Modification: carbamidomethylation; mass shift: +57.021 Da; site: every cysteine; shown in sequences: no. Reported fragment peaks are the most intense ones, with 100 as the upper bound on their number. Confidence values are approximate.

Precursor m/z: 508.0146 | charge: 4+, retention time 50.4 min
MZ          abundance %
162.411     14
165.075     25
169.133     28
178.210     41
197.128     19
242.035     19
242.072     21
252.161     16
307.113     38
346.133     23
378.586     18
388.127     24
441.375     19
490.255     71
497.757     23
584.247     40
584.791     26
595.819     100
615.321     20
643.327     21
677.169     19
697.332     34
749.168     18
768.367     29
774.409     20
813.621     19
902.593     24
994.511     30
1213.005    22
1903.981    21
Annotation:
* 643.327 = y4
* 994.511 = y7
* 497.757 = y7++
* 595.819 = y9++
* 584.247 = b5
* 697.332 = b6
* 768.367 = b7
Proposed peptides: {"M[Oxidation]GHIELAAPVTHIWYFK": "90%"}
Modified residues: oxidation on M1 | Formula: C97H141N23O23S | Monoisotopic mass: 2028.0291 Da | Precursor error: +0.1 ppm | Share of listed intensity explained: 33% | Bonds covered: 6 of 16 | Protein match: DNA-directed RNA polymerase subunit beta' (rpoC, A0QS66) | Position in protein: 92-108 | Protein's organism: Mycolicibacterium smegmatis | Observed mass: 2028.029 Da | Residues the ladder does not order: M1-E5, P9-V10, T11-I13, W14-K17

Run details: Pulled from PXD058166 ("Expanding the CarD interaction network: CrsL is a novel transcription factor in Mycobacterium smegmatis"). Species: Mycolicibacterium smegmatis. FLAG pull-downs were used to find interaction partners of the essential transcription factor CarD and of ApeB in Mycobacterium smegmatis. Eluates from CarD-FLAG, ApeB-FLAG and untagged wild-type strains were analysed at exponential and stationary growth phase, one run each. Conditions of this sample: material: cells; genotype: CarD-FLAG; treatment: anhydrotetracycline induction; dose: 1 ng/mL anhydrotetracycline; time: exponential phase (6 h); medium: Middlebrook 7H9 with 0.2% glycerol and 0.05% Tween 80; extract: anti-FLAG immunoprecipitation eluate. Cleavage enzyme: trypsin. Measured on Orbitrap Fusion Lumos (HCD).